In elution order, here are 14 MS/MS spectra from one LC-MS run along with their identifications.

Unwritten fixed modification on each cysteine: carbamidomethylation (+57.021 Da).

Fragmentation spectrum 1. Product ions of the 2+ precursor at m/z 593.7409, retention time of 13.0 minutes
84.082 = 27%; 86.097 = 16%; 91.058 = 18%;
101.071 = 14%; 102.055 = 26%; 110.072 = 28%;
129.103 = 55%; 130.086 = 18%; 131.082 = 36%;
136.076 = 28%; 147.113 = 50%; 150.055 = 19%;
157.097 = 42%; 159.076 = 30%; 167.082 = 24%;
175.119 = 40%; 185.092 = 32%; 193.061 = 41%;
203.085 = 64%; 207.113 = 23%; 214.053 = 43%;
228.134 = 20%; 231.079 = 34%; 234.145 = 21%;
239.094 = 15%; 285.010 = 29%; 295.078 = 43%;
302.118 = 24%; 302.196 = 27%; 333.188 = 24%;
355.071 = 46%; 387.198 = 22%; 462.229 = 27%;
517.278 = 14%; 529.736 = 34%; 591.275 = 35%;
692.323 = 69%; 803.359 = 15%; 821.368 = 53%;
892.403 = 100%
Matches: {"M(ox)M(ox)AETEEASR": "near certain"}
Formula: C44H75N13O21S2; Measured neutral mass: 1185.467 Da
Annotated peaks: y8 892.403; y6 692.323; y7 821.368; b2 295.078; y1 175.119; y5 591.275; b2-CH4SO 231.079; y4 462.229; E immonium 102.055; b3-CH4SO 302.118; y3 333.188; y7-H2O 803.359

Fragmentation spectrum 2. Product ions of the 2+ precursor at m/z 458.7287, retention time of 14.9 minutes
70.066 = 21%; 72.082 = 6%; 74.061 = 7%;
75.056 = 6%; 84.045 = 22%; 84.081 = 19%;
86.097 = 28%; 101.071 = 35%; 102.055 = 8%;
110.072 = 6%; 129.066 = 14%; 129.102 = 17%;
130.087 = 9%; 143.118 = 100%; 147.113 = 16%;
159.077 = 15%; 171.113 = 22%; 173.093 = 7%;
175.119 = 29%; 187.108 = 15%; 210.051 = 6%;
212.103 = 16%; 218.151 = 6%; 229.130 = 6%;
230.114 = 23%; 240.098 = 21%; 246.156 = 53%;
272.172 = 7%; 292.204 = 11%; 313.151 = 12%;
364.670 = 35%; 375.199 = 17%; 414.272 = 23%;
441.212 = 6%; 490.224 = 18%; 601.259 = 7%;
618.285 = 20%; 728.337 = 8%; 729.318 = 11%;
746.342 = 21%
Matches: {"GIQQDEAR": "near certain"}
Formula: C36H61N13O15; Measured neutral mass: 915.443 Da
Annotated peaks: a2 143.118; y2 246.156; Q immonium 101.071; y6-H2O++ 364.670; y1 175.119; L/I immonium 86.097; b2 171.113; E-H2O immonium 84.045; y6 746.342; y5 618.285; y4 490.224; y3 375.199; y6-NH3 729.318; y6-H2O 728.337; E immonium 102.055; y5-NH3 601.259; y2-NH3 229.130

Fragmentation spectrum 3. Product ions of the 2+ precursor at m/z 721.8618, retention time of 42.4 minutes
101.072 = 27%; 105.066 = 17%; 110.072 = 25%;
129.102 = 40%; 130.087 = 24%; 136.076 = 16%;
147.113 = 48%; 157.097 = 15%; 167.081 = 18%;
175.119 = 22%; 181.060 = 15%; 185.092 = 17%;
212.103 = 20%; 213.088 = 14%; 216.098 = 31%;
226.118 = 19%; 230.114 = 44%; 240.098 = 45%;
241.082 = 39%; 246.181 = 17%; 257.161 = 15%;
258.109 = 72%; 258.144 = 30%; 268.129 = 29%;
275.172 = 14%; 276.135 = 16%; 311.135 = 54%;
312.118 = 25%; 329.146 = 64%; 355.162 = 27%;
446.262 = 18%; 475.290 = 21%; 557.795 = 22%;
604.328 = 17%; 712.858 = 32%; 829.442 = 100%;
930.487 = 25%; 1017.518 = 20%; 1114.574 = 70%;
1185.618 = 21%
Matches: {"QEAPSTPQESIQK": "near certain"}
Formula: C60H99N17O24; Measured neutral mass: 1441.709 Da
Annotated peaks: y7 829.442; b2 258.109; y10 1114.574; b3 329.146; b3-H2O 311.135; y1 147.113; b2-H2O 240.098; a2 230.114; y1-H2O 129.102; b2-NH3 241.082; precursor-H2O++ 712.858; y2-NH3 258.144; int(PQE) 355.162; a1 101.072; b3-NH3 312.118; y8 930.487; y1-NH3 130.087; y10++ 557.795; y11 1185.618; y4 475.290; y9 1017.518; int(PQ) 226.118; int(PS-H2O) 167.081; y5 604.328; int(PS) 185.092; int(PS-CO) 157.097; y2-H2O 257.161; y2 275.172

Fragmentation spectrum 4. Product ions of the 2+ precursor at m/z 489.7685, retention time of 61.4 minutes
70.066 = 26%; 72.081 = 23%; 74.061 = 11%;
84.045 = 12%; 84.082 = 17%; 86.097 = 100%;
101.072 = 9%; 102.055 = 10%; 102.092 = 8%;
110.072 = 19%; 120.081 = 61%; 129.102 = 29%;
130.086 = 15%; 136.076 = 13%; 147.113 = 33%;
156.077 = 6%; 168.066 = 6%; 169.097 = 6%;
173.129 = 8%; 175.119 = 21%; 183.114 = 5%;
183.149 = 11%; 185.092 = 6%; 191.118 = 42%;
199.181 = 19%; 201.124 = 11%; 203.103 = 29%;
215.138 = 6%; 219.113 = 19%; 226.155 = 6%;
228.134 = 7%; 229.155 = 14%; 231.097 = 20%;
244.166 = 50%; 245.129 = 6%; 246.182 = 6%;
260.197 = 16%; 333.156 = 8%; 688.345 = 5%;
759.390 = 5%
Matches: {"TEANFAVVK": "very likely"}
Formula: C44H71N11O14; Measured neutral mass: 977.522 Da
Annotated peaks: F immonium 120.081; y1 147.113; a2 203.103; y1-H2O 129.102; V immonium 72.081; b2 231.097; K-NH3 immonium 84.082; y1-NH3 130.086; y2-NH3 229.155; E-H2O immonium 84.045; a1 74.061; E immonium 102.055; int(ANF) 333.156; y2 246.182

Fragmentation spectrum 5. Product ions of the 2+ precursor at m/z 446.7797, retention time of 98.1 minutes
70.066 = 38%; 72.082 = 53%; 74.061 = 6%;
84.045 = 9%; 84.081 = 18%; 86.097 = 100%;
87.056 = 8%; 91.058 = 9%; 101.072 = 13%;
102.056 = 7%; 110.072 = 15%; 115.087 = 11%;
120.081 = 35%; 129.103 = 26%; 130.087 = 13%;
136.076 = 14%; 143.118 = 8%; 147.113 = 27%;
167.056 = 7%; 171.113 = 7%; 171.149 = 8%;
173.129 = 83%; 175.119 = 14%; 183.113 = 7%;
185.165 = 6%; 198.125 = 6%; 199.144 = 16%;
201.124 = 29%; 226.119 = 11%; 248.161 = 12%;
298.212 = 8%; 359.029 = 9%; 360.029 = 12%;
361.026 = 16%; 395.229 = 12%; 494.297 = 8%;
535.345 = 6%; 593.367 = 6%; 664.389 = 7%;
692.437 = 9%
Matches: {"SIVVVFTK": "near certain"}
Formula: C43H73N9O11; Measured neutral mass: 891.545 Da
Annotated peaks: L/I immonium 86.097; a2 173.129; V immonium 72.082; F immonium 120.081; b2 201.124; y1 147.113; y1-H2O 129.103; K-NH3 immonium 84.081; int(VV) 199.144; y1-NH3 130.087; y2 248.161; y3 395.229; y6 692.437; y4 494.297; int(VVV) 298.212; int(VV-CO) 171.149; b2-H2O 183.113; T immonium 74.061; y5 593.367

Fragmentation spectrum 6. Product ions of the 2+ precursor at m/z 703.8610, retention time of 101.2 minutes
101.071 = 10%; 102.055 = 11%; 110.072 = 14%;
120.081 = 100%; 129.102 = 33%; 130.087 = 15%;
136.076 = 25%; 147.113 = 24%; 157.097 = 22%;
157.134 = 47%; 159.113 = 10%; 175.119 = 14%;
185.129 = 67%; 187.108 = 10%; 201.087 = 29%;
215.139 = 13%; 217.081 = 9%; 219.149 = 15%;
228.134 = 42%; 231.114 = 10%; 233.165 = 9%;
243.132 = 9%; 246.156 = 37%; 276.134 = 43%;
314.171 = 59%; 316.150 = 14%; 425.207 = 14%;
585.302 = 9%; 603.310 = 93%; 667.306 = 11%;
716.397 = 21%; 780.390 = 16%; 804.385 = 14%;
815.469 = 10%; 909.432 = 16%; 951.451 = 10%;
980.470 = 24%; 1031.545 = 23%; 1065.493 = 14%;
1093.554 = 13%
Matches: {"IAELAELNQYDK": "near certain"}
Formula: C62H99N15O22; Measured neutral mass: 1405.707 Da
Annotated peaks: b2 185.129; b3 314.171; a2 157.134; y1-H2O 129.102; Y immonium 136.076; y8 980.470; y1 147.113; y7 909.432; y6 780.390; y1-NH3 130.087; y3 425.207; y9 1093.554; y5 667.306; E immonium 102.055; Q immonium 101.071

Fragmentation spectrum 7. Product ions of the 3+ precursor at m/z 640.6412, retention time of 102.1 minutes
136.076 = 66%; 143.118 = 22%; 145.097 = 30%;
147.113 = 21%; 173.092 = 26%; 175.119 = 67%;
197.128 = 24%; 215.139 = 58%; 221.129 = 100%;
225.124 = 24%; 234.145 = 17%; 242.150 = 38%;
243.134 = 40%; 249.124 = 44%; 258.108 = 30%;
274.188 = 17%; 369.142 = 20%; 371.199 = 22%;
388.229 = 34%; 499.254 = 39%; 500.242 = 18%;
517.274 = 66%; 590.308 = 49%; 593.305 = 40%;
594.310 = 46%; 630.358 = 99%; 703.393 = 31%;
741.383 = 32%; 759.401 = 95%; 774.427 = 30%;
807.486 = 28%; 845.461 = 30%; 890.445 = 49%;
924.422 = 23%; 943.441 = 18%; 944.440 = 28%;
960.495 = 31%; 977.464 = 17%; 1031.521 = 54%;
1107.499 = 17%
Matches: {"IQQELEDSSMELENVR": "near certain"}
Formula: C78H130N22O32S; Measured neutral mass: 1918.902 Da
Annotated peaks: y5 630.358; y6 759.401; y1 175.119; y4 517.274; int(EL-CO) 215.139; y7 890.445; int(EL) 243.134; b4 499.254; b2 242.150; y3 388.229; b6 741.383; int(QE) 258.108; b2-NH3 225.124; y3-NH3 371.199; b8 943.441; y4-NH3 500.242; y8 977.464; y2 274.188

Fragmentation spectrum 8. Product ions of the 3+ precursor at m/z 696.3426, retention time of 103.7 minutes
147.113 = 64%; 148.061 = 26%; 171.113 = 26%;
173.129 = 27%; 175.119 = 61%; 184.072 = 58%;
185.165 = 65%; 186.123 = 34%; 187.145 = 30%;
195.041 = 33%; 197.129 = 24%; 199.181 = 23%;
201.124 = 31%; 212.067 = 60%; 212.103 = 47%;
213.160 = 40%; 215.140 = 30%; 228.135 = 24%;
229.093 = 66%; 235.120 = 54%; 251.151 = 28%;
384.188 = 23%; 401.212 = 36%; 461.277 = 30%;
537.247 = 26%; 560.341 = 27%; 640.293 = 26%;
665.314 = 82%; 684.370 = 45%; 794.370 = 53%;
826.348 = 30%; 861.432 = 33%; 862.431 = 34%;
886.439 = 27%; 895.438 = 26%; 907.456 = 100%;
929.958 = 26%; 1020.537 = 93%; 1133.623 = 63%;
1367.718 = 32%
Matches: {"NNSTDTSPHLILEYTPER": "near certain"}
Formula: C89H139N25O33; Measured neutral mass: 2086.006 Da
Annotated peaks: y7 907.456; y8 1020.537; y5 665.314; b2 229.093; y9 1133.623; y1 175.119; b2-NH3 212.067; int(PH) 235.120; y6 794.370; y11++ 684.370; y3 401.212; y11 1367.718; int(HL) 251.151; y15++ 886.439; y16++ 929.958; y3-NH3 384.188

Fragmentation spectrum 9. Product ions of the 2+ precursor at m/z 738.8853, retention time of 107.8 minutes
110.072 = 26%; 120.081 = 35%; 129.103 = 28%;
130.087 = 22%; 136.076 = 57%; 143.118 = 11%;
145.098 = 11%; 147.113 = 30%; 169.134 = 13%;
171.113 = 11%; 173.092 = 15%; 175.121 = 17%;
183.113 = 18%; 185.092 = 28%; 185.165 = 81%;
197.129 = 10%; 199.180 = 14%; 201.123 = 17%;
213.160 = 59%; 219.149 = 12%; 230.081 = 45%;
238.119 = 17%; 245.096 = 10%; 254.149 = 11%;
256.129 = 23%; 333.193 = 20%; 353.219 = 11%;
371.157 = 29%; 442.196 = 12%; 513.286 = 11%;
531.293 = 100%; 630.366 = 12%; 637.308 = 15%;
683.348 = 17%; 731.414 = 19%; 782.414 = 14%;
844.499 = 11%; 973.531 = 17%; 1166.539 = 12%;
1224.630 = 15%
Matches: {"ATTTEEITVPTWK": "near certain"}
Formula: C66H105N15O23; Measured neutral mass: 1475.756 Da
Annotated peaks: y4 531.293; y1 147.113; y1-H2O 129.103; b3-H2O 256.129; y1-NH3 130.087; y2 333.193; y6 731.414; y8 973.531; b2 173.092; y5 630.366; y4-H2O 513.286; a2 145.098; y7 844.499

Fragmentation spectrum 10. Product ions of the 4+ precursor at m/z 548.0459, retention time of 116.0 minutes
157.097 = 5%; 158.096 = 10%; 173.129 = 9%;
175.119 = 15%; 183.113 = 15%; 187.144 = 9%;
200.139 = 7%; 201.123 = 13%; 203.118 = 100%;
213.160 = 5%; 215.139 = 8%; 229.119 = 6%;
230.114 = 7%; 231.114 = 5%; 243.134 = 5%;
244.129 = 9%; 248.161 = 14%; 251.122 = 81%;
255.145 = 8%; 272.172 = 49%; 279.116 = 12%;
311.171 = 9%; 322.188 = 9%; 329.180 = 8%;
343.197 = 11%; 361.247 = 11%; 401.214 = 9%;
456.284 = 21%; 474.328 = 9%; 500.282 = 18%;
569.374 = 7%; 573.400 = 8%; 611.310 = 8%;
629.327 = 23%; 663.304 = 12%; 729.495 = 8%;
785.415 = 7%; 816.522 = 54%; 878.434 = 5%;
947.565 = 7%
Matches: {"VTQVLDEVHQGVVGVEVEPR": "very likely"}
Formula: C95H157N27O32; Measured neutral mass: 2188.154 Da
Annotated peaks: y2 272.172; y5 629.327; y4 500.282; y1 175.119; b2-H2O 183.113; b2 201.123; a2 173.129; y3 401.214; b3-H2O 311.171; y5-H2O 611.310; b3 329.180; y2-NH3 255.145; b7 785.415

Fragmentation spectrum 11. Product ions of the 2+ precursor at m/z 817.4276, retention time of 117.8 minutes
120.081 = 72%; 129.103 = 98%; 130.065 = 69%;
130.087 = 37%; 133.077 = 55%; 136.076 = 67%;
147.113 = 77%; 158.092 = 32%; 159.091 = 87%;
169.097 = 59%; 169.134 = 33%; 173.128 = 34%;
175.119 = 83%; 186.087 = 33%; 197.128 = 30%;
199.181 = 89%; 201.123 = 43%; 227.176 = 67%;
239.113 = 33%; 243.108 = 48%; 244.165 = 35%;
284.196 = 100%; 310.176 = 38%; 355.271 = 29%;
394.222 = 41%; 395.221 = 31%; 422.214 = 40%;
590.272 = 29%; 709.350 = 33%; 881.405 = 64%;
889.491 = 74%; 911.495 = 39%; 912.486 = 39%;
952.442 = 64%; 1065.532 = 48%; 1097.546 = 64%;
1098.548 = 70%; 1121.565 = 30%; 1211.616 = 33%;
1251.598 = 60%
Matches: {"LLGVGELAGDNGEVYK": "near certain"}
Formula: C72H116N18O25; Measured neutral mass: 1632.841 Da
Annotated peaks: b3 284.196; y1-H2O 129.103; a2 199.181; y1 147.113; b2 227.176; Y immonium 136.076; y8 881.405; y9 952.442; y12 1251.598; y10 1065.532; y2 310.176; y1-NH3 130.087; y6 709.350

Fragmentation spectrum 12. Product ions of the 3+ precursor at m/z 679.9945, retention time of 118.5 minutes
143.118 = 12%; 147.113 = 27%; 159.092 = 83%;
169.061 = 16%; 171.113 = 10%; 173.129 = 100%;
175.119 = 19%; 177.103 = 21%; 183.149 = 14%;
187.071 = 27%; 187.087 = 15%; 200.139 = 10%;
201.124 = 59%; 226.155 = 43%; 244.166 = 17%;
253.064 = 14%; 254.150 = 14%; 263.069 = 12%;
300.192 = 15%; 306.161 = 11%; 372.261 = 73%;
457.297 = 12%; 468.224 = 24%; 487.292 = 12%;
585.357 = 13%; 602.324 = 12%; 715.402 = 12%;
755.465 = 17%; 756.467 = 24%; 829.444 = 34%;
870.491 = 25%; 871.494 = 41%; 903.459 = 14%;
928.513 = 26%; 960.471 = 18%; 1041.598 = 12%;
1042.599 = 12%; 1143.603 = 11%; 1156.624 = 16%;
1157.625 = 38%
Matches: {"EGIWFDM(ox)SQVNLDDPKK": "near certain"}
Formula: C90H136N22O30S; Measured neutral mass: 2036.962 Da
Annotated peaks: W immonium 159.092; y3 372.261; y7 829.444; b2 187.071; y1 147.113; y8 928.513; b4-H2O 468.224; b2-H2O 169.061; y4 487.292; y6 715.402; y10 1143.603

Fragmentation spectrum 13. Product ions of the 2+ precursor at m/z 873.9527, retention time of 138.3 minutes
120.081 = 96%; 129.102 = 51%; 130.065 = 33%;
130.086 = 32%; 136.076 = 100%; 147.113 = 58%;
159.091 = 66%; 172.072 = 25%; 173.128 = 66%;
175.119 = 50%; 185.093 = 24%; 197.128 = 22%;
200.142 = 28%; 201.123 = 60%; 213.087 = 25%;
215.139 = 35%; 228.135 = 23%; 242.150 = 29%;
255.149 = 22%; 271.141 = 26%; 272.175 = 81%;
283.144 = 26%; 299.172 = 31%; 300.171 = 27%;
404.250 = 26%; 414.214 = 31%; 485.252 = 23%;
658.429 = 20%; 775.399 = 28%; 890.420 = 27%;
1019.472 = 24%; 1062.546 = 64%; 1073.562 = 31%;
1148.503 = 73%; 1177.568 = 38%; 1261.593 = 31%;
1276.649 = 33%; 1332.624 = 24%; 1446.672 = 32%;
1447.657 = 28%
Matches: {"SIGNVVDPTMLTDGSLK": "very likely"}
Formula: C74H127N19O27S; Measured neutral mass: 1745.891 Da
Annotated peaks: a2 173.128; y10 1062.546; b2 201.123; y1 147.113; y1-H2O 129.102; y11 1177.568; y12 1276.649; y1-NH3 130.086; y4 404.250; int(GNV) 271.141

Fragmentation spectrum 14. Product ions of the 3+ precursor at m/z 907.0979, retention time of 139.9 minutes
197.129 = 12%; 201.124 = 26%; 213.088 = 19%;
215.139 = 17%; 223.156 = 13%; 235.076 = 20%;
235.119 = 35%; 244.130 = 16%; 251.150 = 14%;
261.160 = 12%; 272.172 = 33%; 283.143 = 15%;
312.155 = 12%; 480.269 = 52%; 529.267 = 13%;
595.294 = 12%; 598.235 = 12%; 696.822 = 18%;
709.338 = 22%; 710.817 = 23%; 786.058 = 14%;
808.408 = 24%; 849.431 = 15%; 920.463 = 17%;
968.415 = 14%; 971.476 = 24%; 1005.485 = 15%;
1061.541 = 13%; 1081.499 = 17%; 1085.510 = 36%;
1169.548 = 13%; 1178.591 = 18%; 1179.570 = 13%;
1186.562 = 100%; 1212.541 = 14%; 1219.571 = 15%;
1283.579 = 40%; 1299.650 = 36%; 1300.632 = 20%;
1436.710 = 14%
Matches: {"SM(ox)EPHIEQIMAHITNYVNDAHPR": "near certain"}
Formula: C116H179N35O37S2; Measured neutral mass: 2718.272 Da
Annotated peaks: y10 1186.562; y4 480.269; b11 1283.579; y9 1085.510; y11 1299.650; int(PH) 235.119; y2 272.172; y7 808.408; y8 971.476; b12++ 710.817; y6 709.338; b2 235.076; y20++ 1178.591; int(IT) 215.139; b9 1081.499; y12 1436.710; y20+++ 786.058; int(HI) 251.150; b10 1212.541; b8 968.415; y18++ 1061.541; int(HI-CO) 223.156; y10-NH3 1169.548; b5 598.235; int(IT-H2O) 197.129; y5 595.294

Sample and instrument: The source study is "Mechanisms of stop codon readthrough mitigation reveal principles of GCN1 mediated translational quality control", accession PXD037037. Species in the dataset: Caenorhabditis elegans and Homo sapiens. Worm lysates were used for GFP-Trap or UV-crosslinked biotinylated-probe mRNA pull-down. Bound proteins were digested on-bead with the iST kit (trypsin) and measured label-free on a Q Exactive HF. Digestion protease: trypsin. Fragmentation was carried out by HCD, with Q Exactive HF as the instrument.